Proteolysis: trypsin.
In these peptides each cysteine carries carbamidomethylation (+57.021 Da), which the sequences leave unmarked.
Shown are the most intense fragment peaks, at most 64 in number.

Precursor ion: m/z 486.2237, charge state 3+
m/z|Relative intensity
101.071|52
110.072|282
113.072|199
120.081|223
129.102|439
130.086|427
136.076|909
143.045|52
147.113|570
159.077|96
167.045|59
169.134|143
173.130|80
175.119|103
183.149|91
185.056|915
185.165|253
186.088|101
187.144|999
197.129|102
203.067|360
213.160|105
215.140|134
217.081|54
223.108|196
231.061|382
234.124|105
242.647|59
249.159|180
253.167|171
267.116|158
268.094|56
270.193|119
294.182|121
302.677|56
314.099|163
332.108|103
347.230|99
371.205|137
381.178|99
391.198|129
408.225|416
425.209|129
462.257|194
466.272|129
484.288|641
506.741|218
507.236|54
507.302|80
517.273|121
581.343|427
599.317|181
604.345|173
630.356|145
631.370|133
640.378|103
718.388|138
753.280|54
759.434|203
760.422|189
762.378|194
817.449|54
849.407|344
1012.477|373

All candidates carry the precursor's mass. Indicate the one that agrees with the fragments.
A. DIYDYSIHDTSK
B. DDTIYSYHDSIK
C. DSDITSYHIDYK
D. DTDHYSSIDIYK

Choice B, DDTIYSYHDSIK. In terms of matched b and y ions, the counts are 1 for A, 11 for B, 3 for C and 3 for D.

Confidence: 0.99
Annotation:
m/z 136.076: immonium Y
m/z 147.113: y1+
m/z 129.102: y1-H2O+
m/z 130.086: y1-NH3+
m/z 231.061: b2+
m/z 1012.477: y8+
m/z 203.067: a2+
m/z 849.407: y7+
m/z 110.072: immonium H
m/z 506.741: y8++
m/z 762.378: y6+
m/z 462.257: y4+
m/z 599.317: y5+
m/z 314.099: b3-H2O+
m/z 425.209: y7++
m/z 332.108: b3+
m/z 347.230: y3+